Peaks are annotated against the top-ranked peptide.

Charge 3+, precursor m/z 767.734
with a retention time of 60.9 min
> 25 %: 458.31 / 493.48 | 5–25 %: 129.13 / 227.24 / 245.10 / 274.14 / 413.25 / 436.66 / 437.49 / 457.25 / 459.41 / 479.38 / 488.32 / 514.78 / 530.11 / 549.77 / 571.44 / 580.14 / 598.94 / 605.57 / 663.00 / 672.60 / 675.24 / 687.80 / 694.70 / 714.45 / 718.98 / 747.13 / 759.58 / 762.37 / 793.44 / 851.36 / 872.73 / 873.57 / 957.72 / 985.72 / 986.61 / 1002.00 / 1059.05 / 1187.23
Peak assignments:
458.31,y4
571.44,y5 +L
672.60,y6 +T
873.57,y8 +NS
605.57,b5
872.73,b8 +GPL
985.72,b9 +L
493.48,b9^2
957.72,a9
759.58,y7 or b7
459.41,y4 M+1
986.61,b9 M+1
Top hit: LYRGDGPLLIGESGNSTLPARD
ID confidence: 0.90
Modified residues: none; Chemical formula: C99H161N29O34; Calculated monoisotopic mass: 2300.1761 Da; Cleavages seen: 7 of 21; From protein: AI-2E family transporter (KEC54_11785, A0AAX3WP46); Neutral mass: 2300.180 Da; Stretches of unproven order: L1-D5, G6-L8, I10-G14, N15-S16, P19-D22

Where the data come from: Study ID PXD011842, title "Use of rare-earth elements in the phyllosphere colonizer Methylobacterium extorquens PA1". The material is from Methylorubrum extorquens PA1. Recorded for this sample: strain: PA1; material: bacterial cells. Proteins were digested with trypsin. Data were collected with HCD fragmentation on Orbitrap Fusion. Fragment m/z values are accurate only to about 0.5.